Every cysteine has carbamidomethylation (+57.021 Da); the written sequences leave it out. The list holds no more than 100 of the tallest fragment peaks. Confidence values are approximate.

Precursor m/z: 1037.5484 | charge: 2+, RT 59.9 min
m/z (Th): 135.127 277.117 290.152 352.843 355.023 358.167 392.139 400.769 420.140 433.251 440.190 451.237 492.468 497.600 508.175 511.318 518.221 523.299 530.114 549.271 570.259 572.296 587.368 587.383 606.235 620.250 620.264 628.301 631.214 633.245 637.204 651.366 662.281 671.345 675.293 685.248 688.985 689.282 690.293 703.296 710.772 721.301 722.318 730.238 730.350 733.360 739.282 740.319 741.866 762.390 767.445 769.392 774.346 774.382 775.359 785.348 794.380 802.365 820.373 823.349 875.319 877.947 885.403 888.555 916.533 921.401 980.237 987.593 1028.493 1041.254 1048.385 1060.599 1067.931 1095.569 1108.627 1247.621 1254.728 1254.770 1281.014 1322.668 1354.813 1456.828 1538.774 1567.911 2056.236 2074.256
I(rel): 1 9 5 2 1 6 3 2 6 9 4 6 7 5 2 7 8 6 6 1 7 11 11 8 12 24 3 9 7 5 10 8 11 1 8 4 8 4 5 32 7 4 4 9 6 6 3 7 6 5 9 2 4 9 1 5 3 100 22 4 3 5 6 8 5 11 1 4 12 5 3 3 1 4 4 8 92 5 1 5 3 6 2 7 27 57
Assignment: DDFEITVPQIDTLVEIVK
Estimated confidence: probable
Mods: none | Elemental formula: C94H152N20O32 | Monoisotopic mass: 2073.0882 Da | Mass error: -2.8 ppm | Source protein: Galactokinase (galK, P0A6T4) | Protein's organism: Escherichia coli | Neutral mass: 2073.082 Da | Order not fixed by the main ion series: D1-E4, P8-I10, D11-L13, V14-K18
Assignments:
802.365  b7-H2O
1254.728  y11
703.296  b6-H2O
620.250  b5
820.373  b7
587.383  y5
1567.911  y14
916.533  y8
721.301  b6

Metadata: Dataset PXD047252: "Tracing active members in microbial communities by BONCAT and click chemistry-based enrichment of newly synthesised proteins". Species in the dataset: Saccharomyces cerevisiae and Escherichia coli str. K-12 substr. W3110. Ball-mill lysis, acetone or methanol/chloroform protein extraction, click-chemistry biotin tagging, enrichment on amino acid-blocked streptavidin beads with DTT elution, FASP tryptic digestion; nanoLC timsTOF Pro in PASEF mode. Conditions of this sample: extract: newly synthesised protein eluate (amino acid-blocked streptavidin beads). Protein cleavage by trypsin. The peptides were measured on Bruker Daltonics timsTOF series.